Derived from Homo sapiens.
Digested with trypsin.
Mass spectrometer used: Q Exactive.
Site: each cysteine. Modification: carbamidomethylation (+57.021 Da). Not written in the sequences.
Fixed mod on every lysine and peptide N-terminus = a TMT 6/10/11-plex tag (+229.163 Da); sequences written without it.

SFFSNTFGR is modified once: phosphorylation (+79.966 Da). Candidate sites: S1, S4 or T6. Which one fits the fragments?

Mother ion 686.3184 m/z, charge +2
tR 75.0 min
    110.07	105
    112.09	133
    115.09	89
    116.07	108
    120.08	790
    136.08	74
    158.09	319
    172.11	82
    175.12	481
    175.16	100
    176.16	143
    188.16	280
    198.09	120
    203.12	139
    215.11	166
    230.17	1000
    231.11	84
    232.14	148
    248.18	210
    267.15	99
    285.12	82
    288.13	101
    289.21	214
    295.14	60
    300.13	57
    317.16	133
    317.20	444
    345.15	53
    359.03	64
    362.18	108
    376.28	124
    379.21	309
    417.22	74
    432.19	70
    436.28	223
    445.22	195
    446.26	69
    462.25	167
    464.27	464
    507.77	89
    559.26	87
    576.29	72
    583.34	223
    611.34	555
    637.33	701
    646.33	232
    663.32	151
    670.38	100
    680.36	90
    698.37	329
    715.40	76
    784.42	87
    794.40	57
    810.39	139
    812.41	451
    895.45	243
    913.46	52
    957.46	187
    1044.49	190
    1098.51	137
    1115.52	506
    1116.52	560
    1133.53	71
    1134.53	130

b4 at 698.37 and b5 at 812.41 can be matched with the modification on T6, but not with it on S4. The observation of b2 at 464.27, b3 at 611.34 and b5 at 812.41 is consistent with T6 and inconsistent with S1. Site assignment: T6 (SFFSNT(+79.97)FGR).

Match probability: 99%
Peak annotations:
immonium R-NH3 112.09
immonium F 120.08
y1-NH3 158.09
y1 175.12
y2-NH3 215.11
tag ion 230.17
y2 232.14
int FF-CO 267.15
a1 289.21
int FF 295.14
b1 317.20
y3-NH3 362.18
y3 379.21
a2 436.28
b2-H2O 446.26
y4-H3PO4 462.25
b2 464.27
y5-H3PO4 576.29
a3 583.34
b3 611.34
parent-H3PO4++ 637.33
y6-H3PO4 663.32
a4 670.38
b4-H2O 680.36
b4 698.37
a5 784.42
b5-H2O 794.40
y7-H3PO4 810.39
b5 812.41
b6-H3PO4 895.45
y8-H3PO4 957.46